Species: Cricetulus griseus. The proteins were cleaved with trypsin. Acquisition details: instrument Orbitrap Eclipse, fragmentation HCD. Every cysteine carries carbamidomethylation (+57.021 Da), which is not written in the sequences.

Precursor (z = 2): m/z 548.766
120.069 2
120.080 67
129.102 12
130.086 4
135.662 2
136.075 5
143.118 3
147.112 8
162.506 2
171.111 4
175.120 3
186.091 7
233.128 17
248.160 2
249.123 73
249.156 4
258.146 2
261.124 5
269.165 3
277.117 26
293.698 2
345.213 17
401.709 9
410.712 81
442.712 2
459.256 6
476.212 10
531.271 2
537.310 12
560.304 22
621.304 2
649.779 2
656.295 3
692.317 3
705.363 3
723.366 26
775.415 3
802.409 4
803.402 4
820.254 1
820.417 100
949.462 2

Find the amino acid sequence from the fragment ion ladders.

The precursor ion at m/z 548.766 carries charge 2+, so its neutral mass is 1095.517 Da.

Beginning at water plus a proton (19.018), read the y ions from the C-terminus:
y1 147.112: +128.094 = K
y2 248.160: +101.048 = T
y3 345.213: +97.053 = P
y4 459.256: +114.043 = N
y5 560.304: +101.048 = T
y6 723.366: +163.062 = Y
y7 820.417: +97.051 = P
y8 949.462: +129.045 = E
Delta mass, final y ion to intact peptide (MH+): 147.06 = F

This spectrum was matched to FEPYTNPTK, which has a computed mass of 1095.524 Da.

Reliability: 0.99
What each peak is: 147.112 [y(1)], 248.160 [y(2)], 345.213 [y(3)], 459.256 [y(4)], 560.304 [y(5)], 723.366 [y(6)], 820.417 [y(7)], 410.712 [y(7) 2+], 949.462 [y(8)], 277.117 [b(2)], 129.102 [y(1)-H2O], 130.086 [y(1)-NH3], 705.363 [y(6)-H2O], 802.409 [y(7)-H2O], 401.709 [y(7)-H2O 2+], 249.123 [a(2)], 233.128 [int(PY-CO)], 261.124 [int(PY)], 476.212 [int(PYTN)], 120.080 [immonium F], 136.075 [immonium Y]